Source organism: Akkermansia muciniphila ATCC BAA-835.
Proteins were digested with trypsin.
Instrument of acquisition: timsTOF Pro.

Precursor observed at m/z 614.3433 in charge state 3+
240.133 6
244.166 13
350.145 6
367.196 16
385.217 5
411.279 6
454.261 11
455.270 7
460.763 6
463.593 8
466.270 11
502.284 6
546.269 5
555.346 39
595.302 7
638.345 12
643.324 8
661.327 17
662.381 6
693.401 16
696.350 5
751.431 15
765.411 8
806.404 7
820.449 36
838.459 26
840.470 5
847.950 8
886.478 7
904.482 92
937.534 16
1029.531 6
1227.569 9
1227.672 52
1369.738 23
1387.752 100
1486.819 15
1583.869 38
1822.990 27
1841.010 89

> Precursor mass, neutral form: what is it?
Take the m/z, subtract 1.00728, multiply what remains by 3, and you get 1840.008 Da.

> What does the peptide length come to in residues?
It has 17 residues.

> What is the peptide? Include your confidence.
- KEPVPSLSVPDHPLTPK, secure, 99%

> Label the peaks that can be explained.
y2	244.166
y5	555.346
y8	904.482
y9^2	502.284
y13	1387.752
y14	1486.819
y15	1583.869
b4	454.261
b6	638.345
b7	751.431
b8	838.459
b9	937.534
b16^2	847.950
y8-H2O	886.478
y13-H2O	1369.738
b2-H2O	240.133
b8-H2O	820.449
b9-NH3^2	460.763
precursor	1841.010
internal PDH	350.145
internal PDHPLT	661.327

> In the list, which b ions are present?
b4, b6, b7, b8, b9 and b16.